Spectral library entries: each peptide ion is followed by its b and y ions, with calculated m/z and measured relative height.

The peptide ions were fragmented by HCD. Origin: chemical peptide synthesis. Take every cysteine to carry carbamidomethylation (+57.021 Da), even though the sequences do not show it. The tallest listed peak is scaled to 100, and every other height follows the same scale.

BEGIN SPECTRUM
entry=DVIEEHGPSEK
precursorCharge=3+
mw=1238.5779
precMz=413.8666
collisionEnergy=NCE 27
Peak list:
147.1128: 12 (y1)
215.1026: 23 (b2)
276.1554: 2 (y2)
327.6639: 14 (y6^2)
363.1874: 2 (y3)
392.1852: 13 (y7^2)
456.7065: 32 (y8^2)
460.2402: 9 (y4)
513.2485: 100 (y9^2)
517.2617: 38 (y5)
654.3206: 20 (y6)
783.3632: 19 (y7)
912.4058: 18 (y8)
END SPECTRUM

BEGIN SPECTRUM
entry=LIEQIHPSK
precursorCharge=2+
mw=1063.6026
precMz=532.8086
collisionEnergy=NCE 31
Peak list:
147.1128: 6 (y1)
227.1754: 29 (b2)
234.1448: 5 (y2)
331.1976: 41 (y3)
356.2180: 3 (b3)
419.7245: 6 (y7^2)
468.2565: 15 (y4)
476.2665: 13 (y8^2)
484.2766: 8 (b4)
581.3406: 10 (y5)
597.3607: 5 (b5)
709.3992: 16 (y6)
734.4196: 8 (b6)
838.4418: 100 (y7)
951.5258: 13 (y8)
END SPECTRUM

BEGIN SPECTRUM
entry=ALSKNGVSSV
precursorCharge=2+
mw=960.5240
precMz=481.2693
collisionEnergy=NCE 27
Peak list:
118.0863: 18 (y1)
185.1284: 31 (b2)
205.1183: 31 (y2)
272.1605: 2 (b3)
292.1503: 14 (y3)
335.6978: 2 (b7^2)
379.2138: 2 (b8^2)
391.2187: 3 (y4)
422.7298: 2 (b9^2)
445.7507: 7 (y9^2)
514.2984: 2 (b5)
562.2831: 3 (y6)
571.3198: 3 (b6)
670.3882: 21 (b7)
690.3781: 8 (y7)
757.4203: 17 (b8)
777.4101: 100 (y8)
844.4523: 12 (b9)
890.4942: 3 (y9)
END SPECTRUM

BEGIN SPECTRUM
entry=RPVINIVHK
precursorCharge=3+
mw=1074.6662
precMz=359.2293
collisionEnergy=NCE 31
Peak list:
147.1128: 6 (y1)
254.1611: 25 (b2)
284.1717: 31 (y2)
353.2296: 100 (b3)
383.2401: 16 (y3)
466.3136: 19 (b4)
496.3242: 8 (y4)
580.3566: 19 (b5)
610.3671: 9 (y5)
END SPECTRUM

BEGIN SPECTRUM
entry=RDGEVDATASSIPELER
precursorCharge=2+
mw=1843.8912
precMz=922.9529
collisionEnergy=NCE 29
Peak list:
175.1190: 45 (y1)
272.1353: 26 (b2)
417.2456: 24 (y3)
458.1994: 13 (b4)
557.2678: 5 (b5)
643.3409: 16 (y5)
672.2947: 100 (b6)
743.3318: 3 (b7)
915.4166: 5 (b9)
1001.5262: 3 (y9)
1089.4807: 5 (b11)
1102.5739: 10 (y10)
1173.6110: 95 (y11)
1202.5648: 32 (b12)
1288.6379: 5 (y12)
1387.7063: 3 (y13)
1428.6602: 18 (b14)
1573.7704: 18 (y15)
1670.7867: 24 (b16)
1688.7974: 13 (y16)
END SPECTRUM

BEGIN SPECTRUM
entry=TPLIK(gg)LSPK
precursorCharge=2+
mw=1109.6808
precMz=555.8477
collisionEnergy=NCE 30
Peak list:
147.1128: 12 (y1)
199.1077: 23 (b2)
244.1656: 27 (y2)
312.1918: 25 (b3)
331.1976: 18 (y3)
425.2758: 9 (b4)
444.2816: 11 (y4)
456.7975: 12 (y7^2)
505.3239: 100 (y8^2)
667.4138: 8 (b5)
686.4196: 48 (y5)
780.4978: 6 (b6)
799.5036: 50 (y6)
912.5877: 44 (y7)
1009.6404: 7 (y8)
END SPECTRUM

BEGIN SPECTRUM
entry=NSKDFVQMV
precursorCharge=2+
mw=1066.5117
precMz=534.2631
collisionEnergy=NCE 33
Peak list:
118.0863: 66 (y1)
249.1267: 100 (y2)
346.1741: 14 (b6^2)
410.2034: 11 (b7^2)
445.2041: 26 (b4)
592.2725: 74 (b5)
691.3409: 88 (b6)
819.3995: 59 (b7)
END SPECTRUM

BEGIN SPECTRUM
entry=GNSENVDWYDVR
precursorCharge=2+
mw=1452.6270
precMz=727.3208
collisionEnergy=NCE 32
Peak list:
172.0717: 21 (b2)
175.1190: 17 (y1)
259.1037: 12 (b3)
274.1874: 95 (y2)
388.1463: 2 (b4)
389.2143: 19 (y3)
502.1892: 2 (b5)
552.2776: 26 (y4)
598.2725: 1 (y9^2)
601.2576: 4 (b6)
738.3569: 59 (y5)
853.3839: 100 (y6)
952.4523: 32 (y7)
1066.4952: 45 (y8)
1195.5378: 12 (y9)
1282.5698: 10 (y10)
END SPECTRUM

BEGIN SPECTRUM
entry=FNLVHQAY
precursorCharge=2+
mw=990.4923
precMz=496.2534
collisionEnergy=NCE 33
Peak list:
182.0812: 81 (y1)
253.1183: 11 (y2)
262.1186: 100 (b2)
306.1686: 3 (b5^2)
370.1979: 5 (b6^2)
375.2027: 18 (b3)
381.1768: 15 (y3)
518.2358: 73 (y4)
611.3300: 14 (b5)
617.3042: 23 (y5)
730.3882: 28 (y6)
739.3886: 10 (b6)
844.4312: 31 (y7)
END SPECTRUM

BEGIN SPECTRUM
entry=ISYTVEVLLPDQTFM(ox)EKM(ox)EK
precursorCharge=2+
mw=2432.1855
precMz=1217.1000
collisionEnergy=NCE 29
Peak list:
201.1234: 3 (b2)
364.1867: 2 (b3)
423.1908: 5 (y3)
465.2344: 10 (b4)
551.2858: 3 (y4)
564.3028: 10 (b5)
680.3284: 9 (y5)
693.3454: 16 (b6)
708.3127: 4 (y11^2)
792.4138: 37 (b7)
827.3638: 2 (y6)
870.9310: 2 (y14^2)
905.4979: 26 (b8)
974.4322: 4 (y7)
1018.5819: 5 (b9)
1075.4799: 5 (y8)
1117.0420: 2 (y18^2)
1203.5385: 8 (y9)
1318.5653: 2 (y10)
1415.6182: 100 (y11)
1528.7021: 29 (y12)
1641.7863: 17 (y13)
1740.8546: 5 (y14)
1869.8972: 3 (y15)
END SPECTRUM

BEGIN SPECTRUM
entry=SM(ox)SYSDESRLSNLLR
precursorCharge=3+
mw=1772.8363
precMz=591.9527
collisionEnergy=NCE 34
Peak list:
175.1190: 10 (y1)
235.0747: 13 (b2)
288.2030: 1 (y2)
322.1067: 3 (b3)
479.7932: 14 (y8^2)
544.3146: 16 (y9^2)
601.8280: 6 (y10^2)
645.3441: 29 (y11^2)
715.4461: 3 (y6)
726.8757: 24 (y12^2)
770.3917: 100 (y13^2)
END SPECTRUM

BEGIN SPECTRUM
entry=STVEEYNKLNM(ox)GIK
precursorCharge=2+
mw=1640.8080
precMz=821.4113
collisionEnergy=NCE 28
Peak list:
147.1128: 50 (y1)
189.0870: 44 (b2)
260.1969: 17 (y2)
288.1554: 23 (b3)
317.2183: 28 (y3)
417.1980: 51 (b4)
464.2537: 20 (y4)
546.2406: 40 (b5)
578.2966: 50 (y5)
613.3159: 49 (y10^2)
677.8372: 75 (y11^2)
691.3807: 65 (y6)
691.8165: 9 (b12^2)
709.3039: 23 (b6)
727.3714: 100 (y12^2)
748.3585: 12 (b13^2)
777.8953: 21 (y13^2)
819.4757: 31 (y7)
823.3469: 13 (b7)
933.5186: 75 (y8)
951.4418: 13 (b8)
1064.5259: 35 (b9)
1096.5819: 77 (y9)
1178.5688: 20 (b10)
1225.6245: 58 (y10)
1325.6042: 9 (b11)
1354.6671: 63 (y11)
1453.7356: 12 (y12)
1495.7097: 17 (b13)
END SPECTRUM